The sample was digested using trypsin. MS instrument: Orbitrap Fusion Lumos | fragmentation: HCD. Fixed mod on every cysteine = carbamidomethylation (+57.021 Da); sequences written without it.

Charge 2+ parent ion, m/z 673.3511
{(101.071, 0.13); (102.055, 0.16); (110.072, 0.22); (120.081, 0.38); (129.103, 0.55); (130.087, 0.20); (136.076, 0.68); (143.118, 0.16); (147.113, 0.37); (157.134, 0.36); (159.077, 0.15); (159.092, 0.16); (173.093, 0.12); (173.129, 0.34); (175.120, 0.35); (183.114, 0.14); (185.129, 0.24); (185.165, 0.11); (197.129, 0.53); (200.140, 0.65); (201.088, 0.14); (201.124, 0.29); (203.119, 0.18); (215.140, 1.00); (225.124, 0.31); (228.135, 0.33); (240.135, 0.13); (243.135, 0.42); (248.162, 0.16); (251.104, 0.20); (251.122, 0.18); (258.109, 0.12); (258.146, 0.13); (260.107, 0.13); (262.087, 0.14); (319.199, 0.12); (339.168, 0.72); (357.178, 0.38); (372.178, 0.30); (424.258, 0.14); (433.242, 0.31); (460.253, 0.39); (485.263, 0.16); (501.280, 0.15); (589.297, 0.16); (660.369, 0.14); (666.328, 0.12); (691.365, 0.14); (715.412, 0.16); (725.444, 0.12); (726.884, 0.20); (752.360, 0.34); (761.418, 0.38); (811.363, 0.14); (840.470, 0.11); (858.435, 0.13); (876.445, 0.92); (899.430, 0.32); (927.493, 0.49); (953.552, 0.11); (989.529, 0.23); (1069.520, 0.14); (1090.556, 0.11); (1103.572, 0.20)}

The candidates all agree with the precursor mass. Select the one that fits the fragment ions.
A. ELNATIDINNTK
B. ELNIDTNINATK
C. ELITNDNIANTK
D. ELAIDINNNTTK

B. Counting the matched b and y ions gives 6 for A, 11 for B, 6 for C and 4 for D.

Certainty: confident
Fragment assignments:
102.055  a1
129.103  y1-H2O
130.087  y1-NH3
147.113  y1
215.140  a2
225.124  b2-H2O
243.135  b2
248.162  y2
319.199  y3
339.168  b3-H2O
357.178  b3
433.242  y4
660.369  y6
761.418  y7
858.435  y8-H2O
876.445  y8
989.529  y9
1103.572  y10
Apparently also in the isolation window: LATCFYEPSTR [z=2] - y1 175.120, b2 185.129, y4 460.253, y5 589.297, y6 752.360, y7 899.430